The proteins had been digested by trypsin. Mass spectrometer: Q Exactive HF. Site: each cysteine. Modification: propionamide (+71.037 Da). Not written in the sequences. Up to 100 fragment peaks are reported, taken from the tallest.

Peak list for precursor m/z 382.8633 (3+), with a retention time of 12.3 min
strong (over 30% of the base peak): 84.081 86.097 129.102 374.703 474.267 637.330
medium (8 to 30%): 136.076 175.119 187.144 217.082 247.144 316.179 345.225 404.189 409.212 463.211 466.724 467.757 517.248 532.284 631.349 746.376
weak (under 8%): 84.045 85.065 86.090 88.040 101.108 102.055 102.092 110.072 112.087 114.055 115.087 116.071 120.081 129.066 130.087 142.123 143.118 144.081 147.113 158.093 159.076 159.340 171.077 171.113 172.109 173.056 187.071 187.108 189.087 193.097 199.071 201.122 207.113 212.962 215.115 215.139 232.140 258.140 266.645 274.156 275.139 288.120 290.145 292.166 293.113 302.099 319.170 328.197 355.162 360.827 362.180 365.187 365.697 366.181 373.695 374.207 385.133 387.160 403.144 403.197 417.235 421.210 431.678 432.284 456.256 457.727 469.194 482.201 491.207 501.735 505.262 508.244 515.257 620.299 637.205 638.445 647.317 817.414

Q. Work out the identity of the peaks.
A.
Imm-K-NH3: 84.081
Imm-L/I: 86.097
Imm-D: 88.040
Imm-K: 101.108
Imm-R-NH3: 112.087
y(1)-NH3: 158.093
y(1): 175.119
a(2): 187.144
b(2): 215.139
y(4)(2+): 266.645
internal TDA: 288.120
y(2): 290.145
internal DAD: 302.099
y(5)(2+): 316.179
y(6)(2+): 373.695
y(3)-NH3: 387.160
internal TDAD: 403.144
y(3): 404.189
y(7)(2+): 409.212
y(8)(2+): 466.724
y(9)-H2O(2+): 508.244
y(4)-NH3: 515.257
y(9)(2+): 517.248
y(4): 532.284
y(5): 631.349
y(6): 746.376
y(7): 817.414

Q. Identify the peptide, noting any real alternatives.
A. ITDADVKNDR
ID confidence: 0.99
Other contenders: none found

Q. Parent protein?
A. Large ribosomal subunit protein mL46 (MRPL46, Q3SZ22), residues 135 to 144.

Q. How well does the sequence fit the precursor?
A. Theoretical m/z = 382.8632, thus error = +0.4 ppm.

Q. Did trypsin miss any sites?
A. Number missed: 1, directly after K7.

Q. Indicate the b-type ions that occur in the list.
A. b2.